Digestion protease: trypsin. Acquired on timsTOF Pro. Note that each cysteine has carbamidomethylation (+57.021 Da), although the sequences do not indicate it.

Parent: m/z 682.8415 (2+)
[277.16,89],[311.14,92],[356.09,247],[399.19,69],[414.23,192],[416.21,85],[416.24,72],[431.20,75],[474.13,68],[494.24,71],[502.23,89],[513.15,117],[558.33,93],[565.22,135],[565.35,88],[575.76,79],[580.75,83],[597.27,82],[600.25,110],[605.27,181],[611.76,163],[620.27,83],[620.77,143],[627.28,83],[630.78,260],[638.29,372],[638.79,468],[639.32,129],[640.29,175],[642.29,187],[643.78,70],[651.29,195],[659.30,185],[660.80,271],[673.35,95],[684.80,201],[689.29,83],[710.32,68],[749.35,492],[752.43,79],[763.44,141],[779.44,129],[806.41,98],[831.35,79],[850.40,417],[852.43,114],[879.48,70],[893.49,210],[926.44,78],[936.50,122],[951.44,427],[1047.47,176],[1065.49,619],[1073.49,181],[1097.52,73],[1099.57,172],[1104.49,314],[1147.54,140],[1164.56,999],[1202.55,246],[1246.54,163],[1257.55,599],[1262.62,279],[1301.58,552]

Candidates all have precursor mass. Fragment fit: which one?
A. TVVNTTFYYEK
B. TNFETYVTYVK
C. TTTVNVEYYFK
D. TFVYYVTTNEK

A

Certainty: 0.99
Peak annotations: 749.35 -> y5; 850.40 -> y6; 951.44 -> y7; 1065.49 -> y8; 1164.56 -> y9; 414.23 -> b4; 1147.54 -> y9-NH3; 416.21 -> int VNTT